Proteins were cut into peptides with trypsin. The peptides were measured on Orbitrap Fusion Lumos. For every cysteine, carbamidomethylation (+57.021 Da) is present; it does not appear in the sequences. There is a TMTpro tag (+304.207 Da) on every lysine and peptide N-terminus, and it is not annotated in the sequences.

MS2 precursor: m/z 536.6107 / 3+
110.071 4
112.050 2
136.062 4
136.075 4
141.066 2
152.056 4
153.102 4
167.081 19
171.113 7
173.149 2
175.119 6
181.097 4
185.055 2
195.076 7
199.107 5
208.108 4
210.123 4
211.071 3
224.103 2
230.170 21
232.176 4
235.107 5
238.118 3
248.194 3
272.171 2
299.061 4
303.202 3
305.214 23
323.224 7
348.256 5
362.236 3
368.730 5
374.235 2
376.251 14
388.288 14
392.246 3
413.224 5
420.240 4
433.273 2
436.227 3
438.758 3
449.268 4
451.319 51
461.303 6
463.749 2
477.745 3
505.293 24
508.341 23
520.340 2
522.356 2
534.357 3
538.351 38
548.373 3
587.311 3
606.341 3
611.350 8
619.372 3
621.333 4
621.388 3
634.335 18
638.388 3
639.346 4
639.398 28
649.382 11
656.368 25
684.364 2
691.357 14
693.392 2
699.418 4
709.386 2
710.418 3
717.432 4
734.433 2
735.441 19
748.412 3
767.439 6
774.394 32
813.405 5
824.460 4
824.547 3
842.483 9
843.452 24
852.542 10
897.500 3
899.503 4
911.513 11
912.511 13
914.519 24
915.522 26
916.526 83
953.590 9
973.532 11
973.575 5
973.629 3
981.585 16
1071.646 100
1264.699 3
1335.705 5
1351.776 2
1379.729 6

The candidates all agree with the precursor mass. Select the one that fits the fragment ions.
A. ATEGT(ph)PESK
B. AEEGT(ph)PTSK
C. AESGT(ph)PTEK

Pick B, AEEGT(ph)PTSK. b and y ions with a match: 4 for A, 8 for B and 3 for C.

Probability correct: 99%
Fragment ions: 451.32 y1+ +K | 538.35 y2+ +S | 639.40 y3+ +T | 368.73 y4++ +P | 376.25 b1+ +A | 505.29 b2+ +E | 634.34 b3+ +E | 691.36 b4+ +G | 520.34 y2-H2O+ | 621.39 y3-H2O+ | 438.76 y6-H3PO4++ | 774.39 b5-H3PO4+ | 348.26 a1+ | 606.34 a3+ | 305.21 cleaved tag